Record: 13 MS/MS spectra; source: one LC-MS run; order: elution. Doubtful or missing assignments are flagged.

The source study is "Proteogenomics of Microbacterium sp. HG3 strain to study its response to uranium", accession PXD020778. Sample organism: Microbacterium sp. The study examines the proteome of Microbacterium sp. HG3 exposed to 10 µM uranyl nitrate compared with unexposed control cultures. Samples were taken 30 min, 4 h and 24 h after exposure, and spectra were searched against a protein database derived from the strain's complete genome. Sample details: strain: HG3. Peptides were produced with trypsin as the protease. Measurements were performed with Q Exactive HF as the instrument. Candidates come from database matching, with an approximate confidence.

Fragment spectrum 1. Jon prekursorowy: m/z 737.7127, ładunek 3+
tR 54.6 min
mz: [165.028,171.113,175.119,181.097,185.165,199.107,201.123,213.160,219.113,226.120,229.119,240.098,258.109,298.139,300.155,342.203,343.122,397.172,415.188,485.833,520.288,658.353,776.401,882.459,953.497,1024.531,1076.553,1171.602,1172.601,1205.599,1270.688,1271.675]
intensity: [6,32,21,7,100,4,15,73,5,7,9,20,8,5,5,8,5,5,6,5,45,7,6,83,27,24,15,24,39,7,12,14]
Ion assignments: 175.119 (y1), 520.288 (y4), 882.459 (y7), 953.497 (y8), 1024.531 (y9), 1171.602 (y10), 213.160 (b2), 342.203 (b3), 185.165 (a2), 171.113 (PT-28 internal), 181.097 (PT-18 internal), 199.107 (PT internal), 201.123 (VE-28 internal), 219.113 (FA internal), 226.120 (PQ internal), 229.119 (VE internal), 240.098 (EQ-18 internal), 258.109 (EQ internal)
Proposed sequence: IVEQGPTSEVFAAPQHPFTR
Probability correct: 90%
Error: +1.9 ppm | Residues the ladder does not order: I1-V2, Q4-V10, P14-H16, P17-T19

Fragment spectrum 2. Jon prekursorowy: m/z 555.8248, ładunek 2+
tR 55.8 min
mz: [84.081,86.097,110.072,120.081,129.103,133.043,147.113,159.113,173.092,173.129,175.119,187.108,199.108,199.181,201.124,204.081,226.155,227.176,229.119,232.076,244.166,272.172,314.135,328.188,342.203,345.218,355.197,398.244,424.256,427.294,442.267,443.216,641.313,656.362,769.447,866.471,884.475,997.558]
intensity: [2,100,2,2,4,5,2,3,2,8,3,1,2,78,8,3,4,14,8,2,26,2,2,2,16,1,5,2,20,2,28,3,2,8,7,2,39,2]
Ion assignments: 147.113 (y1), 244.166 (y2), 345.218 (y3), 442.267 (y4), 656.362 (y6), 769.447 (y7), 884.475 (y8), 997.558 (y9), 227.176 (b2), 342.203 (b3), 129.103 (y1-18), 226.155 (y2-18), 328.188 (y3-17), 424.256 (y4-18), 866.471 (y8-18), 199.181 (a2), 199.108 (PT internal), 201.124 (ID-28 internal), 229.119 (ID internal), 314.135 (DPT internal), 443.216 (DIVD internal), 84.081 (imm K-17), 86.097 (imm L/I)
Proposed sequence: LIDIVDPTPK
Probability correct: 99%
Error: +1.6 ppm | Residues the ladder does not order: V5-D6

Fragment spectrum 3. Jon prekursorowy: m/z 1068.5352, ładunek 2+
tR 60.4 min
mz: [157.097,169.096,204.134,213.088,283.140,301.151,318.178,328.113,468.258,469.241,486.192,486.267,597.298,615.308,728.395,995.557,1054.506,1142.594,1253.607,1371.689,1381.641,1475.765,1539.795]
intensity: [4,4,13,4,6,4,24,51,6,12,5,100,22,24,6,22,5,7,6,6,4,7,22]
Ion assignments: 204.134 (y2), 318.178 (y3), 486.267 (y5), 615.308 (y6), 728.395 (y7), 995.557 (y10), 1142.594 (y11), 1371.689 (y13), 1539.795 (y15), 157.097 (b2), 597.298 (b6), 301.151 (y3-17), 469.241 (y5-17), 1253.607 (y12-17), 169.096 (PA internal), 213.088 (PD internal), 283.140 (PAN internal), 328.113 (PDD internal)
Proposed sequence: VGLPDDPATQM(ox)GPIIEPANGK
Probability correct: 99%
Error: -0.5 ppm | Residues the ladder does not order: V1-G2, L3-D6, P7-A8, T9-Q10, G12-I14, P17-A18, G20-K21

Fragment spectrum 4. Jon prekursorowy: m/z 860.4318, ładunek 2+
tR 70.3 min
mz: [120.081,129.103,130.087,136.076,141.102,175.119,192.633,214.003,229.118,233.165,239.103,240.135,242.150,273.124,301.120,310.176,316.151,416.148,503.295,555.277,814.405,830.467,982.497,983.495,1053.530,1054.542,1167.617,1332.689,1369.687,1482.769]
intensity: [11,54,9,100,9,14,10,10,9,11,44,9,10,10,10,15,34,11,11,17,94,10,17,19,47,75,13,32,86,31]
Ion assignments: 239.103 (y2), 814.405 (b8), 982.497 (b10), 1053.530 (b11), 240.135 (PAA internal), 316.151 (LSD internal), 555.277 (PAALSD internal), 136.076 (imm Y), 983.495 (b10 13C)
Proposed sequence: TALRDAGEPAALSDLYG
Probability correct: 90%
Error: +0.9 ppm | Residues the ladder does not order: T1-E8, P9-A10, L12-L15, Y16-G17

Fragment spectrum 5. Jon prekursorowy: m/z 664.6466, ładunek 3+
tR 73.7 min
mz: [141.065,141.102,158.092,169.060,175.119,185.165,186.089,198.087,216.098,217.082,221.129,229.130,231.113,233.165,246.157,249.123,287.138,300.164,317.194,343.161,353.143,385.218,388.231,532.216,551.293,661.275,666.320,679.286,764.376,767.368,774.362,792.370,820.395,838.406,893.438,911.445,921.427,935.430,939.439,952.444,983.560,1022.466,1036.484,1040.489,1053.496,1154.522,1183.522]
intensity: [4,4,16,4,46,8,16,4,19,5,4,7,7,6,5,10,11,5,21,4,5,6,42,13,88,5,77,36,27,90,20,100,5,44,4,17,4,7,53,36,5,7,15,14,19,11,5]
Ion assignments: 175.119 (y1), 246.157 (y2), 317.194 (y3), 388.231 (y4), 551.293 (y5), 666.320 (y6), 767.368 (y7), 838.406 (y8), 952.444 (y9), 1053.496 (y10), 532.216 (b4), 679.286 (b5), 792.370 (b6), 939.439 (b7), 1040.489 (b8), 1154.522 (b9), 158.092 (y1-17), 229.130 (y2-17), 300.164 (y3-17), 820.395 (y8-18), 935.430 (y9-17), 661.275 (b5-18), 774.362 (b6-18), 921.427 (b7-18), 764.376 (a6), 911.445 (a7), 186.089 (NA internal), 198.087 (TN-18 internal), 216.098 (TN internal), 217.082 (TD internal), 221.129 (FT-28 internal), 231.113 (FT-18 internal), 249.123 (FT internal)
Proposed sequence: EMRDFLFTNATDYAAAR
Probability correct: 99%
Error: -1.4 ppm | Residues the ladder does not order: E1-D4

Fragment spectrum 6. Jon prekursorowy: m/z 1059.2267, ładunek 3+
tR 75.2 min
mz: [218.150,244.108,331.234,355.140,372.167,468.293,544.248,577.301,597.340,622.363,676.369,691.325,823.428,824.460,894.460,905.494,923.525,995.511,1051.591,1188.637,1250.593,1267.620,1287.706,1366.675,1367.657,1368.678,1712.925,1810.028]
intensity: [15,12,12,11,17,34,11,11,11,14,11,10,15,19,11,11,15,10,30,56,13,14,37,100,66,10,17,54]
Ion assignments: 218.150 (y2), 331.234 (y3), 468.293 (y4), 597.340 (y5), 824.460 (y7), 923.525 (y8), 1051.591 (y9), 1188.637 (y10), 1287.706 (y11), 1712.925 (y16), 1810.028 (y17), 905.494 (y17^2), 244.108 (b2), 372.167 (b3), 544.248 (b5), 691.325 (b6), 1267.620 (b11), 1366.675 (b12), 355.140 (b3-17), 1250.593 (b11-17)
Proposed sequence: WGQTAFSDFKVVPPGTGIVHQVNIEHLAK
Probability correct: 99%
Error: -1.0 ppm | Residues the ladder does not order: W1-G2, T4-A5, S7-V11, P14-I18, N23-I24, A28-K29

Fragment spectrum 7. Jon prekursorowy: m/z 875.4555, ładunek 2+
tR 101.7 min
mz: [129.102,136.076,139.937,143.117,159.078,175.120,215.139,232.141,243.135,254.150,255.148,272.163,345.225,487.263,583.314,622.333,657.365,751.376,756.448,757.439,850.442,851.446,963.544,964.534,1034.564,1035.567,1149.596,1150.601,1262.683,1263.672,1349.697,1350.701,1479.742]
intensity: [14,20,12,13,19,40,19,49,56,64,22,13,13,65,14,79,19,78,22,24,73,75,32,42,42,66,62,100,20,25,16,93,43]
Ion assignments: 175.120 (y1), 232.141 (y2), 345.225 (y3), 622.333 (y6), 751.376 (y7), 850.442 (y8), 963.544 (y9), 1034.564 (y10), 1149.596 (y11), 1262.683 (y12), 1349.697 (y13), 159.078 (b2), 272.163 (b3), 254.150 (b3-18), 583.314 (b6-18), 215.139 (TL internal), 243.135 (LE internal), 136.076 (imm Y), 851.446 (y8 13C)
Proposed sequence: GTLESLDALVEGGYIGR
Probability correct: 99%
Error: +1.1 ppm | Residues the ladder does not order: G1-T2, G12-Y14

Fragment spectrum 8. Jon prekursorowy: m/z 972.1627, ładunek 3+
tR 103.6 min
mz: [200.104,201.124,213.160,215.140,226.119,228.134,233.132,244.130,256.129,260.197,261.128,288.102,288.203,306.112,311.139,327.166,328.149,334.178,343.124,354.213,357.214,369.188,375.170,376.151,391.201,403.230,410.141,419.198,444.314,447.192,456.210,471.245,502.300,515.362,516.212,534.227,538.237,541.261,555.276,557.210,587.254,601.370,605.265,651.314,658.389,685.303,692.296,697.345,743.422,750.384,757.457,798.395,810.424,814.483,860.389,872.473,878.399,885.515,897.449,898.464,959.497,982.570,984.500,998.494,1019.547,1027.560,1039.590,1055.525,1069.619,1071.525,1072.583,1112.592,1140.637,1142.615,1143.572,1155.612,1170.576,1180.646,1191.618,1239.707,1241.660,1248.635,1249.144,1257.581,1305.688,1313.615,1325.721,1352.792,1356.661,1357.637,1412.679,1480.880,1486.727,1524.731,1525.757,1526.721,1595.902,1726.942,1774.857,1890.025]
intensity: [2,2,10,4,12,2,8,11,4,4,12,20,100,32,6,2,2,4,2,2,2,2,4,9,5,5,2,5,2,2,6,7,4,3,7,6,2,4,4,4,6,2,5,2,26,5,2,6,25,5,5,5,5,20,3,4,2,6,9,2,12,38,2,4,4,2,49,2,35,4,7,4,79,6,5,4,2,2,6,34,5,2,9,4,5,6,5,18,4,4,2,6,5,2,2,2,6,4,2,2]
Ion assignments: 288.203 (y2), 403.230 (y3), 502.300 (y4), 601.370 (y5), 658.389 (y6), 757.457 (y7), 814.483 (y8), 885.515 (y9), 982.570 (y10), 1039.590 (y11), 1140.637 (y12), 1239.707 (y13), 1352.792 (y14), 1480.880 (y15), 1595.902 (y16), 1726.942 (y17), 1890.025 (y18), 1155.612 (y22^2), 1248.635 (y24^2), 306.112 (b3), 419.198 (b4), 534.227 (b5), 605.265 (b6), 692.296 (b7), 878.399 (b9), 1774.857 (b16), 288.102 (b3-18), 516.212 (b5-18), 541.261 (b6-64), 587.254 (b6-18), 860.389 (b9-18), 391.201 (a4), 201.124 (VT internal), 213.160 (LV internal), 226.119 (GPA internal), 228.134 (AGV internal), 233.132 (M(ox)L-28 internal), 244.130 (DK internal), 256.129 (TGP internal), 261.128 (M(ox)L internal), 311.139 (FY internal), 327.166 (TGPA internal), 334.178 (SVF internal), 357.214 (DKL internal), 375.170 (MDK internal), 410.141 (YMD internal), 447.192 (M(ox)LDA internal), 538.237 (YMDK internal), 557.210 (FYMD internal)
Proposed sequence: GTM(ox)LDASSVFYMDKLVTGPAGVGVVDIR
Probability correct: 99%
Error: +1.6 ppm | Residues the ladder does not order: G1-M3, S8-V9, I27-R28

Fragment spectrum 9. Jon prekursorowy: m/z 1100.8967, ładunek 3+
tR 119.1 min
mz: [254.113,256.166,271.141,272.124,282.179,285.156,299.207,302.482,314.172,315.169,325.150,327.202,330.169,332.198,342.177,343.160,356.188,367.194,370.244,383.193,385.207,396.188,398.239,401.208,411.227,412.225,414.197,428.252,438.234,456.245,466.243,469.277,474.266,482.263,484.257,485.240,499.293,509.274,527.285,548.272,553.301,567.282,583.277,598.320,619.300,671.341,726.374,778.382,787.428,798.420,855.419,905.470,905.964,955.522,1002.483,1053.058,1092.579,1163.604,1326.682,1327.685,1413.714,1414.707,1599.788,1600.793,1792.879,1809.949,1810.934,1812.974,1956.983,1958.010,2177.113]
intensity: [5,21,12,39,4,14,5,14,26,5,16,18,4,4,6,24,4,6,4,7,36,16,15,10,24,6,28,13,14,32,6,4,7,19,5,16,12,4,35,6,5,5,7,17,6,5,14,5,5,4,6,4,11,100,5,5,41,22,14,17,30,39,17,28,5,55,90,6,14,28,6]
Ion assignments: 474.266 (y4), 787.428 (y7), 955.522 (y9), 1092.579 (y10), 1163.604 (y11), 1326.682 (y12), 1413.714 (y13), 1599.788 (y14), 1809.949 (y16), 905.470 (y16^2), 1956.983 (y17), 314.172 (b3), 385.207 (b4), 456.245 (b5), 527.285 (b6), 598.320 (b7), 726.374 (b8), 1792.879 (y16-17), 1414.707 (y26-17^2), 367.194 (b4-18), 438.234 (b5-18), 509.274 (b6-18), 428.252 (a5), 254.113 (AEA-18 internal), 256.166 (AAI internal), 271.141 (AAQ internal), 272.124 (AEA internal), 285.156 (AAAA internal), 330.169 (SEL internal), 332.198 (LAF internal), 342.177 (AAAQ internal), 343.160 (AEAA internal), 482.263 (PAAIE internal), 484.257 (PLWS internal), 1327.685 (y12 13C), 1600.793 (y14 13C)
Proposed sequence: LAEAAAAQASELAFFPLWSYAHPAAIELADR
Probability correct: 99%
Error: +2.0 ppm | Residues the ladder does not order: L1-E3, A9-F14, P16-L17, P23-A24, A25-E27, L28-R31

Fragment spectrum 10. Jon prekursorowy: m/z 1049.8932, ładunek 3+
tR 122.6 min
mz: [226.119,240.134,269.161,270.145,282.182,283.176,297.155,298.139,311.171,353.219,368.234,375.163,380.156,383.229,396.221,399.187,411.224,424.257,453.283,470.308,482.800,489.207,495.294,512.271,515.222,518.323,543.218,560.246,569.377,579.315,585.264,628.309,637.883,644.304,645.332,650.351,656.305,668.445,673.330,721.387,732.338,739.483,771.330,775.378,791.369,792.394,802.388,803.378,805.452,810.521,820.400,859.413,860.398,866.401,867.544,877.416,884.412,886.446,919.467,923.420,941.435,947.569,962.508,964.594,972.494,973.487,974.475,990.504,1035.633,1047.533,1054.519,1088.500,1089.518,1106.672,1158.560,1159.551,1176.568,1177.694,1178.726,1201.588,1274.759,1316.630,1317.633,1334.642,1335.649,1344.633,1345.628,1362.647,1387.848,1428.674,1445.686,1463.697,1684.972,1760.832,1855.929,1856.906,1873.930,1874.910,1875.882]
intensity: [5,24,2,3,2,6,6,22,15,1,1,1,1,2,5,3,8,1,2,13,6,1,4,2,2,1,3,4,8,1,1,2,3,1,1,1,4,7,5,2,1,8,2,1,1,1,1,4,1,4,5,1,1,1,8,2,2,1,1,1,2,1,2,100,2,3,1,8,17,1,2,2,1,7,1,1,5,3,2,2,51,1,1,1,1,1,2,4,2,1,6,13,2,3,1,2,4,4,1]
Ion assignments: 470.308 (y4), 569.377 (y5), 668.445 (y6), 739.483 (y7), 810.521 (y8), 867.544 (y9), 964.594 (y10), 482.800 (y10^2), 1035.633 (y11), 518.323 (y11^2), 1106.672 (y12), 1274.759 (y14), 637.883 (y14^2), 1387.848 (y15), 1684.972 (y18), 560.246 (b6), 673.330 (b7), 820.400 (b8), 877.416 (b9), 990.504 (b10), 1047.533 (b11), 1176.568 (b12), 1362.647 (b13), 1463.697 (b14), 1760.832 (b17), 453.283 (y4-17), 947.569 (y10-17), 380.156 (b5-17), 543.218 (b6-17), 656.305 (b7-17), 802.388 (b8-18), 803.378 (b8-17), 859.413 (b9-18), 860.398 (b9-17), 972.494 (b10-18), 973.487 (b10-17), 1158.560 (b12-18), 1159.551 (b12-17), 1344.633 (b13-18), 1345.628 (b13-17), 1445.686 (b14-18), 645.332 (a7), 962.508 (a10), 226.119 (APG internal), 240.134 (PAA internal), 270.145 (TPA internal), 282.182 (LPA internal), 297.155 (AAPG internal), 298.139 (PAE internal), 311.171 (PAAA internal), 353.219 (LPAA internal), 375.163 (PNY internal), 396.221 (PGAAV internal), 399.187 (TPAE internal), 411.224 (PAEL internal), 495.294 (PGAAVV internal), 579.315 (PAELPA internal)
Proposed sequence: AGGPNYLFGLGEWTPAELPAAAPGAAVVPVVR
Probability correct: 99%
Error: +0.8 ppm | Residues the ladder does not order: A1-Y6, P15-E17, P19-A20, P29-R32

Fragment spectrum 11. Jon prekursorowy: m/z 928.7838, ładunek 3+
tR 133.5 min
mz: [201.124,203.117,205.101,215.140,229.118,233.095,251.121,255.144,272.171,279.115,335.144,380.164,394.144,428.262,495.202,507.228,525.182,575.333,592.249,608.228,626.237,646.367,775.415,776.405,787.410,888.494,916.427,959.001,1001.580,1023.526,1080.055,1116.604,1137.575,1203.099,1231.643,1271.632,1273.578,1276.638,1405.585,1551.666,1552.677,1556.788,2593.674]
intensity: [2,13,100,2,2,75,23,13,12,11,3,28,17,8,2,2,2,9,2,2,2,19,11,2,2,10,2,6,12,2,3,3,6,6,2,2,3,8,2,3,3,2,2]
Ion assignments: 272.171 (y2), 428.262 (y4), 575.333 (y5), 646.367 (y6), 775.415 (y7), 888.494 (y8), 1001.580 (y9), 1116.604 (y10), 1231.643 (y11), 787.410 (y13^2), 959.001 (y16^2), 1023.526 (y17^2), 1080.055 (y18^2), 1137.575 (y19^2), 1203.099 (y20^2), 1276.638 (y21^2), 233.095 (b2), 380.164 (b3), 626.237 (b5), 255.144 (y2-17), 1556.788 (y13-17), 608.228 (b5-18), 205.101 (a2), 201.124 (DL-28 internal), 215.140 (TL internal), 229.118 (DL internal), 251.121 (MF-28 internal), 279.115 (MF internal), 394.144 (FMD internal), 507.228 (FMDL internal), 525.182 (MFMD internal)
Proposed sequence: TMFMDLETLEWRDDILEAFGVPR
Probability correct: 99%
Error: -0.1 ppm | Residues the ladder does not order: T1-M2, T8-E10, W11-R12, G20-V21, P22-R23

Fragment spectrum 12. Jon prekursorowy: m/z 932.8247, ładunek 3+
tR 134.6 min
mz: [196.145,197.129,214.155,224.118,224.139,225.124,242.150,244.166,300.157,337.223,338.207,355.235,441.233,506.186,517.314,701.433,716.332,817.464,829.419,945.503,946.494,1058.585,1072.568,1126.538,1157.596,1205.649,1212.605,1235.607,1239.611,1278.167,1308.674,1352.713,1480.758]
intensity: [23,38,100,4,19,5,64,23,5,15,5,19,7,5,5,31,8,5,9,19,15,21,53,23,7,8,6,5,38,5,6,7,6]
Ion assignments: 244.166 (y2), 1072.568 (y10), 1126.538 (b11), 1239.611 (b12), 1352.713 (b13), 1480.758 (b14), 300.157 (DAL internal), 441.233 (PTLE internal)
Proposed sequence: DSLVSHLTSDALIQMLPTLESGMIPK
Probability correct: 60%
Likely interfering peptide: QILQGDDIADRVQHFIEDAISGVVR, 3+, precursor 932.16. Ions: 242.150 (b2), 355.235 (b3), 701.433 (y7), 945.503 (y9), 1058.585 (y10), 1205.649 (y11)

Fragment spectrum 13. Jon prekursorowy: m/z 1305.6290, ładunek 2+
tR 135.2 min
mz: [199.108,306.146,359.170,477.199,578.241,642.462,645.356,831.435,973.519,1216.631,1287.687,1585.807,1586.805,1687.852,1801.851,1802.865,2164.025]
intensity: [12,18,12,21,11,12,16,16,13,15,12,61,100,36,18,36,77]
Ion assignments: 645.356 (y5), 831.435 (y6), 973.519 (y8), 1585.807 (y14), 1801.851 (y16), 306.146 (b3), 359.170 (b4-18), 477.199 (PTYD internal), 1586.805 (y14 13C), 1802.865 (y16 13C)
Proposed sequence: TFGAAPTYDTPAMAELAAWVEEIR
Probability correct: 90%
Error: -1.4 ppm | Residues the ladder does not order: T1-G3, A4-Y8, D9-T10, P11-L16, V20-R24